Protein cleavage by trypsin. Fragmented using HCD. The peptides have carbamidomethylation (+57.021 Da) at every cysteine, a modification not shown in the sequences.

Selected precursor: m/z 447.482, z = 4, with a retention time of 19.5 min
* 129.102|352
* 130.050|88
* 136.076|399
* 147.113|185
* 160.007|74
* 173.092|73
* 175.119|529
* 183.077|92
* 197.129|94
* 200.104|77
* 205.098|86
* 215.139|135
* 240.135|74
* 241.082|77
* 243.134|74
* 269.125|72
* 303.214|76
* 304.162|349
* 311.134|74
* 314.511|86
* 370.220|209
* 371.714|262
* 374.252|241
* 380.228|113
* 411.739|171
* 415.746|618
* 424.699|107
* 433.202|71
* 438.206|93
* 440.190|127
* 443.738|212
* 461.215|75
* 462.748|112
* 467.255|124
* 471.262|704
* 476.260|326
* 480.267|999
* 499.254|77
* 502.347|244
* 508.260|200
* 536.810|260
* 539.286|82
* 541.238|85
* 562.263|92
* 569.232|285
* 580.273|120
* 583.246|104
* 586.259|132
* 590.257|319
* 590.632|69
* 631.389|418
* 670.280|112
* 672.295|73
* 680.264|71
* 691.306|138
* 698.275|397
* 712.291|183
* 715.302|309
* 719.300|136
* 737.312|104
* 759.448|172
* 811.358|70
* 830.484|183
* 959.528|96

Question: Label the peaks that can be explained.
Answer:
480.267,y8²⁺
471.262,y8-H2O²⁺
415.746,y7²⁺
175.119,y1
631.389,y5
698.275,b5-NH3
715.302,b5
569.232,b4-NH3
371.714,y6-NH3²⁺
536.810,y9²⁺
502.347,y4
374.252,y3
830.484,y7
759.448,y6
215.139,int EI-CO
586.259,b4
440.190,b3-NH3
380.228,y6²⁺
959.528,y8
539.286,y13³⁺
200.104,int AQ
303.214,y2
243.134,int EI
811.358,b6-NH3

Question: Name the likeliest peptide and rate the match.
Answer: [Carbamyl]-QREEEIEAQEKAKR
Match confidence: 0.99
Alternative assignments: none

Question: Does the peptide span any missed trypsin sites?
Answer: 3: after R2, K11 and K13.